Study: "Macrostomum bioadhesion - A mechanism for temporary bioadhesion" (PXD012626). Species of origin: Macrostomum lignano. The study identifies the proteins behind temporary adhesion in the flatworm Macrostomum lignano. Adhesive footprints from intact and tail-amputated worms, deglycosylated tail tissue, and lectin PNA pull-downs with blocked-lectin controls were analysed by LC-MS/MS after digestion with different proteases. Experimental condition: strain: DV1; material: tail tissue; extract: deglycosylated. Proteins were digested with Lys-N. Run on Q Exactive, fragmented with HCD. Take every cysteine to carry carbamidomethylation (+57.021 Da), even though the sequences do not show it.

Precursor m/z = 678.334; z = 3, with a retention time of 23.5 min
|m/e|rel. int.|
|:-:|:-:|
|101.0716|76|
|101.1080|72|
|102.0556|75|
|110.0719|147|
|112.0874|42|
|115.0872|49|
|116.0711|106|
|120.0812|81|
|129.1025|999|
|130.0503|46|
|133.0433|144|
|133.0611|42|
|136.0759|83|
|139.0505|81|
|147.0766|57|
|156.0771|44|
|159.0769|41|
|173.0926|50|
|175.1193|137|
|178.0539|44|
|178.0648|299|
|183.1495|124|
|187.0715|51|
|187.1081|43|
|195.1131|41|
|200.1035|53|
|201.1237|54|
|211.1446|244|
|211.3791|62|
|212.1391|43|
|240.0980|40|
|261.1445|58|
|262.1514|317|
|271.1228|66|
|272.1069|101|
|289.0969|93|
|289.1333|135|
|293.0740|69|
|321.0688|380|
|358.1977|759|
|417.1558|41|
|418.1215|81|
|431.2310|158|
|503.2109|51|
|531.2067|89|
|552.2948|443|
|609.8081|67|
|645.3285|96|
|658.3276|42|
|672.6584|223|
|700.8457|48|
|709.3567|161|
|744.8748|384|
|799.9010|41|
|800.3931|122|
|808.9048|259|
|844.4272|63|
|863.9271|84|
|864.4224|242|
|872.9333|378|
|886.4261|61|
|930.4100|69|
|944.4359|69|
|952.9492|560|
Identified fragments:
y16^2: 952.9492
y9^2: 552.2948
y13^2: 744.8748
y15^2: 872.9333
y2: 262.1514
y14^2: 808.9048
y15-NH3^2: 864.4224
precursor-NH3^3: 672.6584
y12^2: 709.3567
y7^2: 431.2310
C(cam) immonium: 133.0433
y1: 175.1193
b2: 289.1333
y14-NH3^2: 800.3931
b2-NH3: 272.1069
y11^2: 645.3285
internal-CQ: 289.0969
y15-H2O^2: 863.9271
Q immonium: 101.0716
E immonium: 102.0556
a1: 101.1080
b8: 930.4100
y16-NH3^2: 944.4359
y10^2: 609.8081
b2-H2O: 271.1228
y7-NH3: 844.4272
b15^2: 886.4261
internal-QA: 200.1035
internal-AD: 187.0715
y12-NH3^2: 700.8457
internal-SV: 187.1081
y5-NH3: 658.3276
R-NH3 immonium: 112.0874
internal-CQQ: 417.1558
internal-AD-CO: 159.0769
y14-H2O^2: 799.9010
Peptide: KCQQAQADLESVQRESR
How sure: near certain, 99%
Next best: nothing close
PTMs: only the fixed ones
Explained intensity: 55%
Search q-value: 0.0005
Precursor neutral mass: 2031.980 Da